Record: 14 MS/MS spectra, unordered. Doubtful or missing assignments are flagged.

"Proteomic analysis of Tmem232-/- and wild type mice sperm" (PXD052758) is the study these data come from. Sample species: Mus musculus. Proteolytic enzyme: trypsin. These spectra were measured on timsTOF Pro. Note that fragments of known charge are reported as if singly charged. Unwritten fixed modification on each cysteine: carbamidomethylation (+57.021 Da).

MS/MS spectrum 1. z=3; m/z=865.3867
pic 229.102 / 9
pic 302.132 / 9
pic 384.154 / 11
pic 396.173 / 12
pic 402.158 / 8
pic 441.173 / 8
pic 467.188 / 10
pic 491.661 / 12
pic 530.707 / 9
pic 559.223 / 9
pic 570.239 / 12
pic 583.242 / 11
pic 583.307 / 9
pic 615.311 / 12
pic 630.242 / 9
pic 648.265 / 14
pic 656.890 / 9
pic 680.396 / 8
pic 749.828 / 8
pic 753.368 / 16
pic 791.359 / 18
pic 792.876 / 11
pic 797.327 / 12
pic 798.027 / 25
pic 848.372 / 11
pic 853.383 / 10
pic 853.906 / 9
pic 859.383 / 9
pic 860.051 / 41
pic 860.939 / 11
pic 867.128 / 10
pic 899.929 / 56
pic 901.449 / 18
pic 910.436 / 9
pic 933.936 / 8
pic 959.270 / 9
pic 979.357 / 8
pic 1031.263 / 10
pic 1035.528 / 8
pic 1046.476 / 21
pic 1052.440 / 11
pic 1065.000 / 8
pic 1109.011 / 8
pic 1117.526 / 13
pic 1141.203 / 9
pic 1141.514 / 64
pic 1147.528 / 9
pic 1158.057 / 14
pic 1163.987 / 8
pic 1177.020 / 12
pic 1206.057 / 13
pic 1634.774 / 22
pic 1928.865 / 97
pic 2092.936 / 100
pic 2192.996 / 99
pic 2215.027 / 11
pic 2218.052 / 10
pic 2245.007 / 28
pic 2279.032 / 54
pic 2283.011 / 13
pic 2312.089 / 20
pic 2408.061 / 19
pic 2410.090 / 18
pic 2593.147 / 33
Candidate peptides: {"DAGASTYMYEFEYRPSFVSAM[Oxidation]R": "60%", "DAGASTYMYEFEYRP[Oxidation]SFVSAMR": "30%"}
The fragments leave the site open.
From protein: Carboxylesterase 1D (Ces1d, Q8VCT4)
Taxon: Mus musculus
Identified fragments for the leading candidate: y17 2193.00 | y15 1928.87 | y13 1634.77 | y16^2 1046.48 | y20 2408.06 | y12^2 753.37 | b7-H2O 648.27 | b8 797.33 | y10^2 615.31 | b5-H2O 384.15 | y8 910.44 | int TYMY 559.22 | parent-H2O^3 859.38 | b5 402.16

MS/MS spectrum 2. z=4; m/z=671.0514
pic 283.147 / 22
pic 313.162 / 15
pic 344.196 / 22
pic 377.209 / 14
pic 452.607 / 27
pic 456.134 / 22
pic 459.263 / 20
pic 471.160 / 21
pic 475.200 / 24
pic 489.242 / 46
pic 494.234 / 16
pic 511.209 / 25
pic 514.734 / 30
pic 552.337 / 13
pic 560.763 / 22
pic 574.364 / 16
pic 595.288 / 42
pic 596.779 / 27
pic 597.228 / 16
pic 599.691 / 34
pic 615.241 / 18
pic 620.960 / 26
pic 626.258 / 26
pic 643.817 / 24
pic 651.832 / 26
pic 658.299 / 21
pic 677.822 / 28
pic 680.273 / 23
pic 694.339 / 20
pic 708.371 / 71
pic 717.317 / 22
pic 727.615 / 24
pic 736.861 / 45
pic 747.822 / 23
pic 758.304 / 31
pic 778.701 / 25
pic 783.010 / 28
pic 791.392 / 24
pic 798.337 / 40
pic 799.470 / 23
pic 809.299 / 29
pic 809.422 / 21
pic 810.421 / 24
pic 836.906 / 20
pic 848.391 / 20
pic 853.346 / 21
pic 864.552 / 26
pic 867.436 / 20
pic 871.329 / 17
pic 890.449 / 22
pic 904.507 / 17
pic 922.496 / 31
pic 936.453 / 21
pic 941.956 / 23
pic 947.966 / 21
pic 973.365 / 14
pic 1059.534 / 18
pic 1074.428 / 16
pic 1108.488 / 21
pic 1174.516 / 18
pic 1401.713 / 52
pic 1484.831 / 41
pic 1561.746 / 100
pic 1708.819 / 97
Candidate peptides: {"FTAMDDQYFCVDCYKNYIAKK isolated at M+1": "35%", "another sequence or form": "65%"}
Identified fragments: y12 1561.75 | y13 1708.82 | y11 1401.71 | b7 809.30 | y10^2 651.83 | y14^2 936.45

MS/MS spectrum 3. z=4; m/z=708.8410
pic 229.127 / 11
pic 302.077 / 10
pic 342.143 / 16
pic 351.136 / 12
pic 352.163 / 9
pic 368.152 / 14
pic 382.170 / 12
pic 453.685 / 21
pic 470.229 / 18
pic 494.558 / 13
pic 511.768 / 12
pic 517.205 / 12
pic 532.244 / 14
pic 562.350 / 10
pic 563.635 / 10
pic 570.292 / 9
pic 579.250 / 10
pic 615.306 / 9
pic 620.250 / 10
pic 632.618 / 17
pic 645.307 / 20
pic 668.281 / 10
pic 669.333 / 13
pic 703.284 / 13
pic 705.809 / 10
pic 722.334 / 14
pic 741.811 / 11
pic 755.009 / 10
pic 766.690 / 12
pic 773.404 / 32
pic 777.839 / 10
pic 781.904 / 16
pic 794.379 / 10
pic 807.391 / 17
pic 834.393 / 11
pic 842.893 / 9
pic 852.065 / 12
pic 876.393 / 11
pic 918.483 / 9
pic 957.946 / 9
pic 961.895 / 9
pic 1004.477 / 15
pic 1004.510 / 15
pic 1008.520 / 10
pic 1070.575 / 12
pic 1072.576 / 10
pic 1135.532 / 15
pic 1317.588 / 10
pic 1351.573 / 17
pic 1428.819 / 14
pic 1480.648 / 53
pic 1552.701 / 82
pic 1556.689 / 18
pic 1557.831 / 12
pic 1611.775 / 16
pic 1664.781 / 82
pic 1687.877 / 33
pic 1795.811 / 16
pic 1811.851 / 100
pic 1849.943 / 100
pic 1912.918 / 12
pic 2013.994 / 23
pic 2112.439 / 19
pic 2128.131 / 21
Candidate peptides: no confident match

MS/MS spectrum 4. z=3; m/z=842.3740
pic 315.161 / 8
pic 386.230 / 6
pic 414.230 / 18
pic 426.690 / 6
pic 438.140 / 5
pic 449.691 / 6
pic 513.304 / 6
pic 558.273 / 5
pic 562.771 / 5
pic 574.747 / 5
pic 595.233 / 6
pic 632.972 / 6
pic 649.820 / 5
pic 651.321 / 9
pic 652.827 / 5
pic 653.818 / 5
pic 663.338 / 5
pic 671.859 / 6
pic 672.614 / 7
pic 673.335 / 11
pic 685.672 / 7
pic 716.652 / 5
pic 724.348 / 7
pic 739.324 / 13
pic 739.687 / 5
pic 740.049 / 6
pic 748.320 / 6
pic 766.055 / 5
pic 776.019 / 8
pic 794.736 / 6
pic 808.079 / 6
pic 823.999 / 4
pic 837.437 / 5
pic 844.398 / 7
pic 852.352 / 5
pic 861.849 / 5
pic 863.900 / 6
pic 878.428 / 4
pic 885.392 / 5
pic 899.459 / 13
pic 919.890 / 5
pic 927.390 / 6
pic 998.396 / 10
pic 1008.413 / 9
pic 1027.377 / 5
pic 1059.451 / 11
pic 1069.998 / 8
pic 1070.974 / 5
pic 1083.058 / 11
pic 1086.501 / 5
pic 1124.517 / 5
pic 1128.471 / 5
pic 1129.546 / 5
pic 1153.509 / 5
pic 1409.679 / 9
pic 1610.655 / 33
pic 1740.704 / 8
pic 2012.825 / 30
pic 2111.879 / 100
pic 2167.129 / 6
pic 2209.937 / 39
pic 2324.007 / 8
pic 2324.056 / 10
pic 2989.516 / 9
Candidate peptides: {"SNIVVCLEN[Deamidated]GQWSSHETFCEK": "80%", "another sequence or form": "20%"}
Identified fragments: y17 2111.88 | y13 1610.66 | y16 2012.83 | b4 414.23 | b6 673.34 | y19 2324.06 | y16-NH3^2 998.40 | b3 315.16 | b5 513.30 | y12^2 748.32 | y19-H2O^2 1153.51 | y14-NH3^2 861.85

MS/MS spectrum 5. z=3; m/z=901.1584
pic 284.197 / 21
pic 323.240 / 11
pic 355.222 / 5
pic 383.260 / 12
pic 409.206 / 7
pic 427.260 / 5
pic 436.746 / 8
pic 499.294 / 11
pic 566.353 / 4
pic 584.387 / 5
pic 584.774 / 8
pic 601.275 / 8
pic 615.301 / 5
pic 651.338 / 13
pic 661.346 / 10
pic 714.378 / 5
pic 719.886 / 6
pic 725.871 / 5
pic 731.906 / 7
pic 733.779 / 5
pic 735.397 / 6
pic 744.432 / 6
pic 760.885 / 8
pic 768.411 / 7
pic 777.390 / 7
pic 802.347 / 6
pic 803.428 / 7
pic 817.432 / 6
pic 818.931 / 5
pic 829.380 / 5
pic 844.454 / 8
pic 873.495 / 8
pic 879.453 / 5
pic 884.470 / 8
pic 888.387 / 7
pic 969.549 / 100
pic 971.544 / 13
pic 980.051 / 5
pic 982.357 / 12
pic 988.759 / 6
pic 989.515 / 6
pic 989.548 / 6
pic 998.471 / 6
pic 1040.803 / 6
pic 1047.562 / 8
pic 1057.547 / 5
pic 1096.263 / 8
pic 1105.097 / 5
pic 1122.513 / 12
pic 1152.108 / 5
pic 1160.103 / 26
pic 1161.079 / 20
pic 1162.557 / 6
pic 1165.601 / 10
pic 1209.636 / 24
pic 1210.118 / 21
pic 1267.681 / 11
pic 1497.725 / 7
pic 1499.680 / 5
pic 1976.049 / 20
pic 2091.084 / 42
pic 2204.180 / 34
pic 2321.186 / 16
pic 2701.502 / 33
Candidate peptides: {"AVLVDLN[Deamidated]GTLHIEDAAVPGAQEALKR": "85%", "another sequence or form": "15%"}
Modifications: deamidation on N7
Molecular formula: C118H197N33O39
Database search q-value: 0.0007
From protein: Haloacid dehalogenase-like hydrolase domain-containing protein 2 (Hdhd2, Q3UGR5)
Taxon: Mus musculus
Identified fragments: y9 969.55 | y20 2091.08 | y21 2204.18 | y22^2 1160.10 | y23^2 1209.64 | b3 284.20 | y19 1976.05 | b4 383.26 | y16-NH3^2 844.45 | y8^2 436.75 | b9 884.47 | y6 744.43 | b16^2 817.43

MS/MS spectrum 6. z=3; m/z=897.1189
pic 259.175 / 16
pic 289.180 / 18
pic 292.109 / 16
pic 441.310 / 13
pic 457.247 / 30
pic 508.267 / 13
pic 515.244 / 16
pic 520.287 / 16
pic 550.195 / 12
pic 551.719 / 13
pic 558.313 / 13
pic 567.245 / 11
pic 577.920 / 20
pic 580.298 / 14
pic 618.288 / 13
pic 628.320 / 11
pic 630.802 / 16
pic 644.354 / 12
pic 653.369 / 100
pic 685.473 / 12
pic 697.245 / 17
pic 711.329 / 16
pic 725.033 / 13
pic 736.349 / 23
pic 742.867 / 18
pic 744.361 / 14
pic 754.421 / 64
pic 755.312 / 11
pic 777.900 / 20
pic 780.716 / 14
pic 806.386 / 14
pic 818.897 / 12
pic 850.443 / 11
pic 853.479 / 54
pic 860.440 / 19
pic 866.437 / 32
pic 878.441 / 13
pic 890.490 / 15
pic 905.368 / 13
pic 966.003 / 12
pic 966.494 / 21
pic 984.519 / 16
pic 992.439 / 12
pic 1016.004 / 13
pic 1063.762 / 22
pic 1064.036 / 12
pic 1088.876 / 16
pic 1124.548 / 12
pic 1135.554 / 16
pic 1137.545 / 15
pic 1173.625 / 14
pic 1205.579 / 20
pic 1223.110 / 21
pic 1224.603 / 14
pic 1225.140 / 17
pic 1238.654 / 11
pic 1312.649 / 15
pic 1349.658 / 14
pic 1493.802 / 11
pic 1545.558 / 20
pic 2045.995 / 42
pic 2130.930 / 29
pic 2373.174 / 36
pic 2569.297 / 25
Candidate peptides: {"LMASLQDLSELVEGEAQVTPVPGGAR with a sodium ion in place of a proton (+21.982 Da); the site is not settled": "40%", "another sequence or form": "60%"}
Identified fragments: y7 653.37 | y8 754.42 | y9 853.48 | y20 2046.00 | y5 457.25 | y24^2 1223.11 | b11-H2O 1205.58 | y22-NH3^2 1135.55 | y14-H2O 1349.66 | b6 644.35 | y19^2 966.00 | y13 1238.65

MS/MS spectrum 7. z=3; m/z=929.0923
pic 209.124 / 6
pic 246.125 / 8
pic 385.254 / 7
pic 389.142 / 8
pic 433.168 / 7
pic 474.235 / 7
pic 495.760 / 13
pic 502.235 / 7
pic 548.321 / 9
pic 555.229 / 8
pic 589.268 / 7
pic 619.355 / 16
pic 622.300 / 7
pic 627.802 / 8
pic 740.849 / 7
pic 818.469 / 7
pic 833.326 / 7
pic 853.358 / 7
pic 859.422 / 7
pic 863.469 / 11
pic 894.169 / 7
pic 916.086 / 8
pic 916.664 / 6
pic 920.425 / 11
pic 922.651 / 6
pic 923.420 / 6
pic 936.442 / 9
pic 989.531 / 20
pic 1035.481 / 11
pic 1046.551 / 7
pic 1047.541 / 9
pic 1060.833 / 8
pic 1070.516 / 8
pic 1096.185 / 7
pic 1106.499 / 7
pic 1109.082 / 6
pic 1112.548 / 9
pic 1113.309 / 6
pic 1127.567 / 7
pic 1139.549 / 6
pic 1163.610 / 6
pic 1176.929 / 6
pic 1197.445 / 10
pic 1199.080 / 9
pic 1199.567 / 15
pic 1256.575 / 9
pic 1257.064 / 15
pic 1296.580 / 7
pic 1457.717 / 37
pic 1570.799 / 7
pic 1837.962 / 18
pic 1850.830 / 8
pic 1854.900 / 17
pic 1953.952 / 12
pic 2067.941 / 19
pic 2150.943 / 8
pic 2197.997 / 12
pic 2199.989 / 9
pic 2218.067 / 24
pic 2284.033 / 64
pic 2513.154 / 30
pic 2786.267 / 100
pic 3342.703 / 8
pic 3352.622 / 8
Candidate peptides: unassigned

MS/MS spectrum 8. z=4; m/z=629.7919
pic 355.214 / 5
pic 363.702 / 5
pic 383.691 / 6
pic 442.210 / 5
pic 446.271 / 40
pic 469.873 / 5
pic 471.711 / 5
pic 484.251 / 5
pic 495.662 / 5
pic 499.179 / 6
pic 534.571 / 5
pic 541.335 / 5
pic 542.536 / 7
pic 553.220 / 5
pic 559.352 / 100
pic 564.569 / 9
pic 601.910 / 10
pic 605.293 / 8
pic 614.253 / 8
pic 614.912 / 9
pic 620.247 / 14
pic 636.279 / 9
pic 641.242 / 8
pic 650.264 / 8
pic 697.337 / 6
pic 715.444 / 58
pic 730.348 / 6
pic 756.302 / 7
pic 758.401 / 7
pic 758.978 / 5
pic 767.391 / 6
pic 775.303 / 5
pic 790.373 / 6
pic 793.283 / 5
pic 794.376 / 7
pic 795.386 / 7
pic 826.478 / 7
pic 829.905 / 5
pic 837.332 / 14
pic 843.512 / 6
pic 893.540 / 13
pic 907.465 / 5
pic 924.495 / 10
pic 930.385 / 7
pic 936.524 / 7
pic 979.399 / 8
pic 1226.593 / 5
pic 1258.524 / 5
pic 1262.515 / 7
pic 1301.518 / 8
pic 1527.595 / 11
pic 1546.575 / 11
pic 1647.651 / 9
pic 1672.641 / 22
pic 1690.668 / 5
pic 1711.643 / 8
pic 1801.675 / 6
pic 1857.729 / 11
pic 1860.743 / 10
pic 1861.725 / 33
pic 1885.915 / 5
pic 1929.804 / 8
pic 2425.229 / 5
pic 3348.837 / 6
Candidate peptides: {"TRPEFYLNSHM[Oxidation]DQQGVISAIR + a calcium ion in place of two protons (+37.947 Da) (site open)": "90%"}
From protein: Collagen alpha-3(VI) chain (Col6a3, E9PWQ3)
Taxon: Mus musculus
Identified fragments: y5 559.35 | y7 715.44 | y4 446.27 | b15^3 620.25 | b13^2 837.33 | b12-H2O 1527.60 | y11^2 636.28 | b16^2 979.40 | y8-NH3 826.48 | b6 isotope 795.39 | b6 794.38 | y8 843.51 | b4 484.25 | b3 355.21 | b7 907.47 | y5-H2O 541.34

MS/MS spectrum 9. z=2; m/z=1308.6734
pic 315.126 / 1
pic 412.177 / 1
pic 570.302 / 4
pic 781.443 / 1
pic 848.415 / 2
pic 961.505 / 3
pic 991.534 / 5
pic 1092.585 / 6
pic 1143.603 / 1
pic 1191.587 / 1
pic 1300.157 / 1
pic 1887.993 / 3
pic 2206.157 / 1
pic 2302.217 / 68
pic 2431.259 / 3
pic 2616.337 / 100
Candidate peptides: {"NAEPPPELLTEGYITPNPIFFTR": "90%"}
Modifications: none
Molecular formula: C122H182N28O36
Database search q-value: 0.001
From protein: Sulfite oxidase, mitochondrial (Suox, Q8R086)
Taxon: Mus musculus
Identified fragments: parent 2616.34 | y20 2302.22 | y9 1092.59 | y8 991.53 | y4 570.30 | y21 2431.26 | b9 961.51 | b8 848.42 | b3 315.13 | b11 1191.59 | b4 412.18 | parent-NH3^2 1300.16

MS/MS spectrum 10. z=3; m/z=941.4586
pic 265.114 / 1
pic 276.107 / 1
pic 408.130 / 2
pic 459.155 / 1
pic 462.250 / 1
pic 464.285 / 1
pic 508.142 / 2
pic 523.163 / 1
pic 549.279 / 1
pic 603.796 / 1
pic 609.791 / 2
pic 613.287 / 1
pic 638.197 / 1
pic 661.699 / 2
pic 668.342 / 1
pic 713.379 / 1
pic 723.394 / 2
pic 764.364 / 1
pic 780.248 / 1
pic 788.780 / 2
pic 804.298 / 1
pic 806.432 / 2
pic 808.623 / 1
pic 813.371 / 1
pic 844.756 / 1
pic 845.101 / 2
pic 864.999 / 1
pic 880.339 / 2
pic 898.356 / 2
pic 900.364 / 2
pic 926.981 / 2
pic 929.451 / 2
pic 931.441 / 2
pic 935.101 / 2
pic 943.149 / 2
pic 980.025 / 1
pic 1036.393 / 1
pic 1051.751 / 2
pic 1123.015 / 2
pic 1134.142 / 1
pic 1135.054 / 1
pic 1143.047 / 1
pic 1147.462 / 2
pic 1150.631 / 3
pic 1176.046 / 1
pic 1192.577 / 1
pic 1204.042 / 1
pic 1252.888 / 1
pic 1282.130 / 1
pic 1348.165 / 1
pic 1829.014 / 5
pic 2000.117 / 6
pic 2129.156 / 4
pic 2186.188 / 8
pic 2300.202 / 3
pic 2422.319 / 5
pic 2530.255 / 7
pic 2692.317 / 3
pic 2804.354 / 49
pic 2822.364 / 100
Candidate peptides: {"EYDDN[Deamidated]GEGITIFRPLHLANKFEDK": "55%", "another sequence or form": "45%"}
Identified fragments: parent 2822.36 | y22 2530.26 | y15 1829.01 | y20 2300.20 | b20^2 1143.05 | b5 638.20 | b4 523.16 | a2 265.11

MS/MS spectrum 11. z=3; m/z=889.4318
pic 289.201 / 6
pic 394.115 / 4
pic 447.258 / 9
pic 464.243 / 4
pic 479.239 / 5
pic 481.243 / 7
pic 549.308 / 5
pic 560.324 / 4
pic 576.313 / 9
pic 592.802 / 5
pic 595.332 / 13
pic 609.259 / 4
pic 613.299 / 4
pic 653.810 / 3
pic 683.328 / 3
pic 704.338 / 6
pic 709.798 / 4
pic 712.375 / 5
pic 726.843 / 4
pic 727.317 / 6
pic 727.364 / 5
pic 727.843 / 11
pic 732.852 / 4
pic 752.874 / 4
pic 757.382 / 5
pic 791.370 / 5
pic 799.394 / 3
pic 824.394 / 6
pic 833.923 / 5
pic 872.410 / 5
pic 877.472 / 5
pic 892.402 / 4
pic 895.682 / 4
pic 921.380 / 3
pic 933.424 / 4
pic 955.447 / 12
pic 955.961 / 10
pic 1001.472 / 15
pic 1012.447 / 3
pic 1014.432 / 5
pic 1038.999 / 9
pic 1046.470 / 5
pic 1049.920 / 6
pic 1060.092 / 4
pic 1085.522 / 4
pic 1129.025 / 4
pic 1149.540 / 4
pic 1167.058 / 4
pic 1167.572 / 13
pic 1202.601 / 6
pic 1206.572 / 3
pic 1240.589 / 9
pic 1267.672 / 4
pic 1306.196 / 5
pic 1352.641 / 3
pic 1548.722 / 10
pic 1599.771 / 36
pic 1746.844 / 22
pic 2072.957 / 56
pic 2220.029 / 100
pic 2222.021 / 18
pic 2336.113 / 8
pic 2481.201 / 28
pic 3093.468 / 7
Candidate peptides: {"SVFIFYYFFSAATVIPNCGGDLR plus a sodium ion in place of a proton (+21.982 Da), site not determined": "40%", "another sequence or form": "60%"}
Identified fragments: y19 2220.03 | y18 2072.96 | y15 1599.77 | y16 1746.84 | y17^2 955.45 | b5-H2O 576.31 | y21^2 1240.59 | b4 447.26 | b6 757.38 | y15-H2O^2 791.37 | y20^2 1167.06 | y14^2 726.84 | y13^2 683.33 | y11-NH3 1206.57

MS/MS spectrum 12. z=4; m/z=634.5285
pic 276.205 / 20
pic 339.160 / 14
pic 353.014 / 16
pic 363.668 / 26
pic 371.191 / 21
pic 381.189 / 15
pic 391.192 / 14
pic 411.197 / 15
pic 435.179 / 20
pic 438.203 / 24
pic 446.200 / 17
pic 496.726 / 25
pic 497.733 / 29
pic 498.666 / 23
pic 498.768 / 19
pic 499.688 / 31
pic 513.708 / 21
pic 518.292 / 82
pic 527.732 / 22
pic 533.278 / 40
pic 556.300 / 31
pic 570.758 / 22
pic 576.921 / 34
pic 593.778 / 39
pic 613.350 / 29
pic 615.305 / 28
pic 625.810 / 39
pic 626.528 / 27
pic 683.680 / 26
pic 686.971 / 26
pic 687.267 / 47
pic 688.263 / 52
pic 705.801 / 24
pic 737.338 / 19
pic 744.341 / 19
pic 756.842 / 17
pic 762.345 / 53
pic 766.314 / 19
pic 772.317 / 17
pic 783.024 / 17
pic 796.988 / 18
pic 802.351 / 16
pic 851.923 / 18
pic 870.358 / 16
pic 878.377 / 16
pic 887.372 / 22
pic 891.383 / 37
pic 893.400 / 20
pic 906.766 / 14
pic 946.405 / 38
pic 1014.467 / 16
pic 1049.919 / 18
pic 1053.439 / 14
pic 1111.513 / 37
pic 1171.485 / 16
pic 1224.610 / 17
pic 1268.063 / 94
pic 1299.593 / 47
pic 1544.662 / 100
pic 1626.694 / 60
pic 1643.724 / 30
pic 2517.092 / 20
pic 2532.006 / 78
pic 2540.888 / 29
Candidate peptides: {"M[Oxidation]E[Dehydrated]AEEVKEQINEDTEEDGGEKK": "10%", "M[Oxidation]EAE[Dehydrated]EVKEQINEDTEEDGGEKK": "10%", "M[Oxidation]EAEE[Dehydrated]VKEQINEDTEEDGGEKK": "10%", "another sequence or form": "70%"}
The fragments leave the site open.
Identified fragments for the leading candidate: y5 518.29 | b14-H2O 1626.69 | b11 1299.59 | b6 687.27 | y6-H2O 615.31 | y9^2 496.73 | b12-H2O^2 705.80 | b15^2 887.37 | b9-H2O^2 527.73 | int EQI 371.19 | y7-H2O 744.34 | y8^2 446.20 | b15-H2O^2 878.38

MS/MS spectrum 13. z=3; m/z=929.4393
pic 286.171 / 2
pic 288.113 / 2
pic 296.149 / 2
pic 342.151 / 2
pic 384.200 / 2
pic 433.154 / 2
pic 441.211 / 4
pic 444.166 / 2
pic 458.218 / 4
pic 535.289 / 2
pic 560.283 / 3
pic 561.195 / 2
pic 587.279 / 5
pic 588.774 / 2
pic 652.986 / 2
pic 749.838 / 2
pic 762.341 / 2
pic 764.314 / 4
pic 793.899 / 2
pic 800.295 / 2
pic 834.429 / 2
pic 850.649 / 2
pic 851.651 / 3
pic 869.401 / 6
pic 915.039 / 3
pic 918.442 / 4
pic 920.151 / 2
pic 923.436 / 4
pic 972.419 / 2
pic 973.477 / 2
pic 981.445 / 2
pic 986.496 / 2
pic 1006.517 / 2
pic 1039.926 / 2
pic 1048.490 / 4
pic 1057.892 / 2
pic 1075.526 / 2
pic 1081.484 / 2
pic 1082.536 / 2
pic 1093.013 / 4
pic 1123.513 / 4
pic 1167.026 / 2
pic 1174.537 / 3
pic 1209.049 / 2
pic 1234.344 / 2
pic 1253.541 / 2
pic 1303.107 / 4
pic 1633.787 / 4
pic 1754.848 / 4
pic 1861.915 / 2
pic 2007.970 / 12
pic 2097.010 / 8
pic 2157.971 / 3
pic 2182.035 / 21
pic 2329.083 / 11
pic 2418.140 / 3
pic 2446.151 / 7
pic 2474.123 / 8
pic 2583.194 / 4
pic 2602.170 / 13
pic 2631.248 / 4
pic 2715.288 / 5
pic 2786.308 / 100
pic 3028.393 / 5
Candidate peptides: {"ALEGSFSSPNYPKPHPELAYCVWH": "85%", "another sequence or form": "15%"}
Modifications: only the fixed ones
Molecular formula: C129H180N32O36S
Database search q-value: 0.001
From protein: CUB and zona pellucida-like domain-containing protein 1 (Cuzd1, P70412)
Taxon: Mus musculus
Identified fragments: parent 2786.31 | y18 2182.04 | y22 2602.17 | y16 2007.97 | y19 2329.08 | b6-H2O 587.28 | y23 2715.29 | y13 1633.79 | parent-H2O^3 923.44 | b5 458.22 | y5 764.31 | b23 2631.25 | y9 1174.54 | y2 342.15 | a3 286.17

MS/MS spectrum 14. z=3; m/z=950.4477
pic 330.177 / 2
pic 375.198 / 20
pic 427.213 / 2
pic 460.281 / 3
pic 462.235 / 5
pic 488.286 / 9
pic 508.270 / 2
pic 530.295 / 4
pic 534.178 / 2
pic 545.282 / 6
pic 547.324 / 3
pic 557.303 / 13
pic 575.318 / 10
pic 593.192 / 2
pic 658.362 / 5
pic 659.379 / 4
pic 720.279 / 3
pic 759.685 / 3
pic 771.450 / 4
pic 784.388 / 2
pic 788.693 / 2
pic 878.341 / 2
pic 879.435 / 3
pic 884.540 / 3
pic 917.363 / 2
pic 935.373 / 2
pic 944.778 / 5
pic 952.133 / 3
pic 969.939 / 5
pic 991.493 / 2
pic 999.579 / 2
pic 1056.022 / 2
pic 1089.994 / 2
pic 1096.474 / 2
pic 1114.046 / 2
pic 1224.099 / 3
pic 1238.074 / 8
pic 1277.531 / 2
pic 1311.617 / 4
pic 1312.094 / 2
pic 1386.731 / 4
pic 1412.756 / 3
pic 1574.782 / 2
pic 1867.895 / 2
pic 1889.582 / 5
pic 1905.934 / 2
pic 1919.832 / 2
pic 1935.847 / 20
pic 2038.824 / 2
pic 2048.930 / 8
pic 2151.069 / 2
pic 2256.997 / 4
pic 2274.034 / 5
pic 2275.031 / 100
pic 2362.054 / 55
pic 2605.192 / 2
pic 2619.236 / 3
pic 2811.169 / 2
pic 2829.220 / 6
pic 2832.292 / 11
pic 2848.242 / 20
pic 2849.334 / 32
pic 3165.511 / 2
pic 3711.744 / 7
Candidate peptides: {"LNFLSPELPAVAEFSTNETM[Oxidation]GHSADR": "35%", "LNFLSPELP[Oxidation]AVAEFSTNETMGHSADR": "5%", "another sequence or form": "60%"}
The fragments leave the site open.
Identified fragments for the leading candidate: y21 2275.03 | y22 2362.05 | parent 2849.33 | y18 1935.85 | b3 375.20 | b5-H2O 557.30 | b5 575.32 | b4 488.29 | y23^2 1238.07 | y19 2048.93 | int NFLS 462.24 | parent-NH3^3 944.78 | y24^2 1311.62 | y21-H2O 2257.00 | a5 547.32 | y24-NH3 2605.19 | b7-NH3 784.39